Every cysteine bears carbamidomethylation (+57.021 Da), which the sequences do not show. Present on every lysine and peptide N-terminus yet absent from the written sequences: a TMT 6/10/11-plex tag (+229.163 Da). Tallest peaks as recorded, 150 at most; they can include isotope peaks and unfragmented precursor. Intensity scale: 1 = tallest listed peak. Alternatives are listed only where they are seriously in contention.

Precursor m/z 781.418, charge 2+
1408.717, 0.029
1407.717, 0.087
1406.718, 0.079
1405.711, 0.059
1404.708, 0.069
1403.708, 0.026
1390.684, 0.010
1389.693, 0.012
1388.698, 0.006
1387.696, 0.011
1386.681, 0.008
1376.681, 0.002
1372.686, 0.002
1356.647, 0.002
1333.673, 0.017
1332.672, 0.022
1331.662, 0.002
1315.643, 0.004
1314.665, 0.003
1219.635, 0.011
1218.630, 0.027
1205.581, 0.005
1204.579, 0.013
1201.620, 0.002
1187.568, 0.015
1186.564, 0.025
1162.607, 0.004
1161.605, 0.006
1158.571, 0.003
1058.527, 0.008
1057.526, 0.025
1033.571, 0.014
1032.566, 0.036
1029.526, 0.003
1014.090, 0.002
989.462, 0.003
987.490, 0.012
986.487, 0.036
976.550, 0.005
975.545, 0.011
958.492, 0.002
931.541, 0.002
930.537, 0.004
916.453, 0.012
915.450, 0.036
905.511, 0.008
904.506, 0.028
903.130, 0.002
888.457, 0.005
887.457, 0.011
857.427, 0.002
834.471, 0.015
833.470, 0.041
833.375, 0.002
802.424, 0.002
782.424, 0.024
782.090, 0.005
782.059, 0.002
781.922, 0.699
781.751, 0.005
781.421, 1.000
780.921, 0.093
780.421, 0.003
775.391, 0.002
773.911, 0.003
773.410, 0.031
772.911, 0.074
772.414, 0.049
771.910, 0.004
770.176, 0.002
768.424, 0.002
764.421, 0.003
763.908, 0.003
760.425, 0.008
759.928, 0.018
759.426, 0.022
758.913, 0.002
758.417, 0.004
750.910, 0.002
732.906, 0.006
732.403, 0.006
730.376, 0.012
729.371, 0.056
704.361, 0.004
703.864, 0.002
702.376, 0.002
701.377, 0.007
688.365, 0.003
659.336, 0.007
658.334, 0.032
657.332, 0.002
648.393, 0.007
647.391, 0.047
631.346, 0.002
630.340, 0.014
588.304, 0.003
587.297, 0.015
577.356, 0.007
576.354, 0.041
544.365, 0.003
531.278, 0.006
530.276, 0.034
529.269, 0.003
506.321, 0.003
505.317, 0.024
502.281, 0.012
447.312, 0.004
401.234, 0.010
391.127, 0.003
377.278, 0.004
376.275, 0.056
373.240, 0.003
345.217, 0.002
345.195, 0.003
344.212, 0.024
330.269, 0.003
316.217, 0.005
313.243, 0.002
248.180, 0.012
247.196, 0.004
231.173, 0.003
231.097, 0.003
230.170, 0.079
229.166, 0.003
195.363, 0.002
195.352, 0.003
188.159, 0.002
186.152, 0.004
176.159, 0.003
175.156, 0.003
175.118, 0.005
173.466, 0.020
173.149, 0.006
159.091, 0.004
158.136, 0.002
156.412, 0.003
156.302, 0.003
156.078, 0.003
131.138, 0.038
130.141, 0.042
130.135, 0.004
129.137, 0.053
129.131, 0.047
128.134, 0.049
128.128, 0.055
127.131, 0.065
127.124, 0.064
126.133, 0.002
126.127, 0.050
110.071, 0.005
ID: NGEGAAWAAEK (near certain)
PTMs: only the fixed ones
Formula: C63[13C]8H110N16[15N]2O21
Theoretical neutral mass: 1560.8302 Da
Share of listed intensity explained: 80%
Bond coverage: 10 of 10
Protein match: Putative phosphatidylinositol transporter protein (CTHT_0017550, G0S2K5)
Organism: Chaetomium thermophilum
Observed mass: 1560.821 Da
Residues whose order the peaks leave open: none
Peaks accounted for: 126.127: reporter ion, 126.133: reporter ion, 127.124: reporter ion, 127.131: reporter ion, 128.128: reporter ion, 128.134: reporter ion, 129.131: reporter ion, 129.137: reporter ion, 130.135: reporter ion, 130.141: reporter ion, 131.138: reporter ion, 159.091: imm(W), 230.170: tag ion, 231.173: tag ion 13C, 316.217: a1, 344.212: b1, 345.217: b1 13C, 373.240: a2, 376.275: y1, 377.278: y1 13C, 401.234: b2, 502.281: a3, 505.317: y2, 506.321: y2 13C, 530.276: b3, 531.278: b3 13C, 576.354: y3, 577.356: y3 13C, 587.297: b4, 588.304: b4 13C, 630.340: a5, 631.346: a5 13C, 647.391: y4, 648.393: y4 13C, 658.334: b5, 659.336: b5 13C, 701.377: a6, 702.376: a6 13C, 729.371: b6, 730.376: b6 13C, 772.414: parent-H2O(2+), 772.911: parent-NH3(2+), 773.410: parent-NH3(2+) 13C, 773.911: parent-NH3(2+) 13C2, 781.421: parent(2+), 781.922: parent(2+) 13C, 782.424: parent(2+) 13C2, 833.470: y5, 834.471: y5 13C, 887.457: a7, 888.457: a7 13C, 904.506: y6, 905.511: y6 13C, 915.450: b7, 916.453: b7 13C, 958.492: a8, 975.545: y7, 976.550: y7 13C, 986.487: b8, 987.490: b8 13C, 1029.526: a9, 1032.566: y8, 1033.571: y8 13C, 1057.526: b9, 1058.527: b9 13C, 1158.571: a10, 1161.605: y9, 1162.607: y9 13C, 1186.564: b10, 1187.568: b10 13C, 1218.630: y10, 1219.635: y10 13C

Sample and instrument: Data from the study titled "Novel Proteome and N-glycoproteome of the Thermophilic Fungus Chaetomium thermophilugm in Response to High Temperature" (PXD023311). The material is from Thermochaetoides thermophila. Sample details: strain: CGMCC 3.17990; material: mycelium; medium: CCM medium; time: 3 days growth; temperature: 30, 50 and 55 °C mixed in one TMT set; fraction: 10. The enzyme used for digestion was trypsin. Which instrument and fragmentation? Q Exactive Plus and HCD.